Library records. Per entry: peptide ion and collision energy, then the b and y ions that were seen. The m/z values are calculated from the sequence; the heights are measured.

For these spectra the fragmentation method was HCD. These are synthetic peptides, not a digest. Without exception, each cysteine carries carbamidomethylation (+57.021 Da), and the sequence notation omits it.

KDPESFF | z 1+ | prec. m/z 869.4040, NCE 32
626.282 100% y5
244.129 42% b2
704.325 27% b6
470.225 24% b4
557.257 23% b5
313.155 12% y2
400.187 7% y3
741.309 7% y6
166.086 6% y1
341.182 5% b3
529.229 5% y4

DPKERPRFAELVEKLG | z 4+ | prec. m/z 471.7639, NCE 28
446.261 100% y4
590.340 44% y15+++
613.817 44% b10++
670.359 44% b11++
189.123 33% y2
545.329 33% y5
557.990 33% y14+++
273.168 22% y5++
409.547 22% b10+++
784.415 22% b13++
420.243 11% y11+++
515.291 11% y13+++
719.894 11% b12++

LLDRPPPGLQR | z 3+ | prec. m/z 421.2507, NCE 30
574.830 100% y10++
518.288 89% y9++
460.775 42% y8++
764.441 33% y7
570.336 27% y5
298.182 14% b5++
473.283 14% y4
382.724 10% y7++
175.119 9% y1
498.303 7% b4
667.389 6% y6
227.175 4% b2
334.198 4% y6++
595.356 4% b5
249.655 3% b4++
303.178 3% y2
346.708 3% b6++
846.483 3% b8
416.262 1% y3